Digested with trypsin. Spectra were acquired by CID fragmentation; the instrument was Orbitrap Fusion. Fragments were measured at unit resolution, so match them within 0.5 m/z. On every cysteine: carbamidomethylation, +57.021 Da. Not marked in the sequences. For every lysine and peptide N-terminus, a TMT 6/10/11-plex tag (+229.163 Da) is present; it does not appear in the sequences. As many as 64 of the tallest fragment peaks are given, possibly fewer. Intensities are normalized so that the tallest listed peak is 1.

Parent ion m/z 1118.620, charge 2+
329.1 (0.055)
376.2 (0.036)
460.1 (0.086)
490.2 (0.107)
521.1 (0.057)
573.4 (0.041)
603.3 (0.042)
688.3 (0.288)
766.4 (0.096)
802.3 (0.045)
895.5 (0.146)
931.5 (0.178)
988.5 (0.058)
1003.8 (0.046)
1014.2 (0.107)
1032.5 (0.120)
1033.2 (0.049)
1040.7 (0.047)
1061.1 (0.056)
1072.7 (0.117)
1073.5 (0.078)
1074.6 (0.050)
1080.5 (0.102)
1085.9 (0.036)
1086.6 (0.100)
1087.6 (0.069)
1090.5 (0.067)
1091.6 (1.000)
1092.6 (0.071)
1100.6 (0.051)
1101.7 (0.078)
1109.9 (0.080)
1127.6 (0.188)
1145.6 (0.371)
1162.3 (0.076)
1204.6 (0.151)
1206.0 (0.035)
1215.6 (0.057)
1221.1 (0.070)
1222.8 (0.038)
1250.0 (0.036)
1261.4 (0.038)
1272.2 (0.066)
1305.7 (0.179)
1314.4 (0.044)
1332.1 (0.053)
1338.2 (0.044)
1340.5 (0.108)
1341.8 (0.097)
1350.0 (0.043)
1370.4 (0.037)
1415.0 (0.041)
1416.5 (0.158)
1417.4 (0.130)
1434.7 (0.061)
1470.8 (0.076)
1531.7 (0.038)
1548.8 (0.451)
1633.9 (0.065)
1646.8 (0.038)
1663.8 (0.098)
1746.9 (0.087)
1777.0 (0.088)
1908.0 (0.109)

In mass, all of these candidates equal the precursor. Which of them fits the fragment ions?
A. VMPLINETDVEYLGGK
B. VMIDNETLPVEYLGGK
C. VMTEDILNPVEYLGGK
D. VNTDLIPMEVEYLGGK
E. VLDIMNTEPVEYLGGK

Answer B: VMIDNETLPVEYLGGK.

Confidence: confident
Ions assigned:
1091.6  y8
1548.8  y12
1145.6  b8
688.3  b4
1127.6  b8-H2O
1305.7  y10
931.5  b6
1204.6  y9
895.5  y6
1032.5  b7
1908.0  y15
490.2  y3
1663.8  y13
1341.8  b10
766.4  y5
1777.0  y14
1746.9  b13
460.1  b2
1109.9  p-H2O^2
1470.8  b11
1092.6  y8 iso1
1633.9  b12
1434.7  y11
329.1  b1
802.3  b5
603.3  y4
573.4  b3
1646.8  y13-NH3
376.2  y1